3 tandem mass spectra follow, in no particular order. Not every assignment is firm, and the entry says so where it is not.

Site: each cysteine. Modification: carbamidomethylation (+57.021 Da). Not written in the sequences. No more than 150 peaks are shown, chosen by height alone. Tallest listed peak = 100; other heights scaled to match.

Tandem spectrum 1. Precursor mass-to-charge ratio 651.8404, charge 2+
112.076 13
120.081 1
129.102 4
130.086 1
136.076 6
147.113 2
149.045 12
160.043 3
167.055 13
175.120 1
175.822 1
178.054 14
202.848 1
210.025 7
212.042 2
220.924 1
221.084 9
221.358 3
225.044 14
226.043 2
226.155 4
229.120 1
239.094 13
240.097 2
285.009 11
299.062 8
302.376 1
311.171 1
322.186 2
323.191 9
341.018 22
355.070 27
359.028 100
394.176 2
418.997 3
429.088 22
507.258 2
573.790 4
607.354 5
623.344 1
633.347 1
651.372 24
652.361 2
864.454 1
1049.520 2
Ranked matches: unassigned

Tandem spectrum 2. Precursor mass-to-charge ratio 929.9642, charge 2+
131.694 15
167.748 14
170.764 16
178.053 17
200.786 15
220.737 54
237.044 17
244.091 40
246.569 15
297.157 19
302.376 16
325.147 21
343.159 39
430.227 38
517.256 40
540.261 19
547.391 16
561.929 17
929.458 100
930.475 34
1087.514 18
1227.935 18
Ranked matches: no peptide assigned

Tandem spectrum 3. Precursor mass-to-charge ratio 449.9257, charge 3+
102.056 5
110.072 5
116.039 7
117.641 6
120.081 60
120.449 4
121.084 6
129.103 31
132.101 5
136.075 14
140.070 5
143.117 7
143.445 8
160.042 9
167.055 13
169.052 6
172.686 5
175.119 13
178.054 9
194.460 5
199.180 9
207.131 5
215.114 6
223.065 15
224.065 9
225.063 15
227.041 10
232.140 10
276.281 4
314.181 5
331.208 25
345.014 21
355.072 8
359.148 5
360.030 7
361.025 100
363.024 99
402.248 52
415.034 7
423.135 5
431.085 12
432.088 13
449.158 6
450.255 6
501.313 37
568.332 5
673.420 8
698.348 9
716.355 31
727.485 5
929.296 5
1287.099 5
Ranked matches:
#1 ETFDKLIVAVGR	confident, 98%
Precursor error: -0.4 ppm
Ion assignments:
102.056: a1
120.081: imm(F)
121.084: imm(F) isotope
175.119: y1
215.114: y2-NH3
232.140: y2
314.181: y3-NH3
331.208: y3
402.248: y4
501.313: y5
716.355: b6-H2O
727.485: y7

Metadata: The enzyme used for digestion was trypsin. For these measurements the instrument was Orbitrap Fusion. Processing: isotope clusters collapsed and converted to charge 1; other peaks left as measured.